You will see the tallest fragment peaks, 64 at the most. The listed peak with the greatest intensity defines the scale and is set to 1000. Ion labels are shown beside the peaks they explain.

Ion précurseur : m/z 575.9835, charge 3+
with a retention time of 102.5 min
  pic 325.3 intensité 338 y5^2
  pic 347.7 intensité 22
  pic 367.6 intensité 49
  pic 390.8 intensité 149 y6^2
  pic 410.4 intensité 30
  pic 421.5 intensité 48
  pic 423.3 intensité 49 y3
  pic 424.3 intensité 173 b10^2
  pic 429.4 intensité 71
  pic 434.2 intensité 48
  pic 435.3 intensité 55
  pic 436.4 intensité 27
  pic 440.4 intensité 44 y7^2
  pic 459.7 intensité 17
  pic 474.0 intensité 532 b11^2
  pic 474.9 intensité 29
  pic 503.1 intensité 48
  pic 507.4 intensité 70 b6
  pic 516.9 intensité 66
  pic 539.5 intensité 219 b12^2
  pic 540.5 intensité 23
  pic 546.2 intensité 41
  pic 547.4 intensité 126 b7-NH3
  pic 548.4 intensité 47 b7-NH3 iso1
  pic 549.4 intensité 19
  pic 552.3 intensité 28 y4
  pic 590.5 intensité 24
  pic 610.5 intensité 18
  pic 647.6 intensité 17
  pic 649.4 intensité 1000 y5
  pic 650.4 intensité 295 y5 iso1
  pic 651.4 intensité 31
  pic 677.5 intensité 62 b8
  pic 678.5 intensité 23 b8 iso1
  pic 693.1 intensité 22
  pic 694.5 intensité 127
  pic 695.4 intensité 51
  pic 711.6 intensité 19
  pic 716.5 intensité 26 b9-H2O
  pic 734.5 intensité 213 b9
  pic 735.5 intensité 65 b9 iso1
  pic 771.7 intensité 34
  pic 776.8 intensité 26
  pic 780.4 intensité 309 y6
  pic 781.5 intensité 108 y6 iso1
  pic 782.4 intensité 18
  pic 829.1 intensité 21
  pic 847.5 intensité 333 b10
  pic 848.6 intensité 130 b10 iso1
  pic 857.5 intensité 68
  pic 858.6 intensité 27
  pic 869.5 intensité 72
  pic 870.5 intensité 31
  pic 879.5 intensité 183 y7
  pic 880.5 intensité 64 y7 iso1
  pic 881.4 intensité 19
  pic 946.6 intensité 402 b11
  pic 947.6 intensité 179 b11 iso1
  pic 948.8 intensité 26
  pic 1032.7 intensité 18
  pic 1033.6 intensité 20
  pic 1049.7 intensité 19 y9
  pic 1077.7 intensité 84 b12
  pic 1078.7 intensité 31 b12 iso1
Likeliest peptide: PGPALAGLGIVMPEFTR
P(correct): 0.99
Competing matches: none
Modified residues: none; Elemental formula: C79H128N20O21S; Calculated mass: 1724.9284 Da; Precursor mass error: +0.2 ppm; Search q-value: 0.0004; Protein's organism: Mesomycoplasma hyopneumoniae

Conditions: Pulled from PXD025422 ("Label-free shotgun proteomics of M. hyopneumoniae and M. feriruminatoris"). Species in the dataset: Mesomycoplasma hyopneumoniae 232 and Mycoplasma feriruminatoris. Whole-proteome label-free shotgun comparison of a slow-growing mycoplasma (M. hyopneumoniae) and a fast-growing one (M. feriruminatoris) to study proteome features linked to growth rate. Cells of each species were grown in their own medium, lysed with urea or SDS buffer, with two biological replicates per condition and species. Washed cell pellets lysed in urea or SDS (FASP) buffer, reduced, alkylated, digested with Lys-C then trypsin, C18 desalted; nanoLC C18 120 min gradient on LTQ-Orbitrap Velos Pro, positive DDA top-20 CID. Recorded for this sample: strain: 232; material: cells; medium: Hayflick medium without glucose with 0.5% sodium pyruvate; time: 48 h growth. The protease here was trypsin. MS2 spectra: CID, acquired on LTQ Orbitrap Velos. Expect fragment mass errors of up to 0.5 m/z.